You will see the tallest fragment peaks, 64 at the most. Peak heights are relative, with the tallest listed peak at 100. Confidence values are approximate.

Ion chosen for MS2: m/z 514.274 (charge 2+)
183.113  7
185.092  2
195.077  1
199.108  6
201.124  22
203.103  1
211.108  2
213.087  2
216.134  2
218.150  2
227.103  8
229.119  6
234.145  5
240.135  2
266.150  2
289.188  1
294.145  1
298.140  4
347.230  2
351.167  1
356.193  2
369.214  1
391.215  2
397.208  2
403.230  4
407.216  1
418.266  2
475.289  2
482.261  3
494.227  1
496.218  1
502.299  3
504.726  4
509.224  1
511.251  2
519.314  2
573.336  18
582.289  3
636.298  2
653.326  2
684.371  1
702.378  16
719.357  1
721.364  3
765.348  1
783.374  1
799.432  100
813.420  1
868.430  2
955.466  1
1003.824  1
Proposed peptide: EVPEAVNAAK (99%)
Elemental formula: C44H74N12O16
Monoisotopic mass: 1026.5346 Da
Source protein: Decapping nuclease RAI1 (RAI1, P53063)
Measured neutral mass: 1026.533 Da
Order not fixed by the main ion series: E1-V2, A9-K10
Peak labels:
199.108 → int(PE-CO)
201.124 → a2
211.108 → b2-H2O
218.150 → y2
227.103 → int(PE)
229.119 → b2
289.188 → y3
298.140 → int(PEA)
356.193 → int(AVNA)
391.215 → y8-H2O^2
397.208 → int(VPEA)
403.230 → y4
502.299 → y5
511.251 → int(PEAVN)
573.336 → y6
582.289 → int(PEAVNA)
684.371 → y7-H2O
702.378 → y7
799.432 → y8

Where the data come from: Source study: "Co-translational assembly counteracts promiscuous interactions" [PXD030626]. Taxon: Saccharomyces cerevisiae. Sample conditions: material: affinity pull-down eluate. The peptides result from digestion with trypsin. For these measurements the instrument was Orbitrap Fusion Lumos. Fragments with a clear isotope pattern were recalculated as singly charged ions.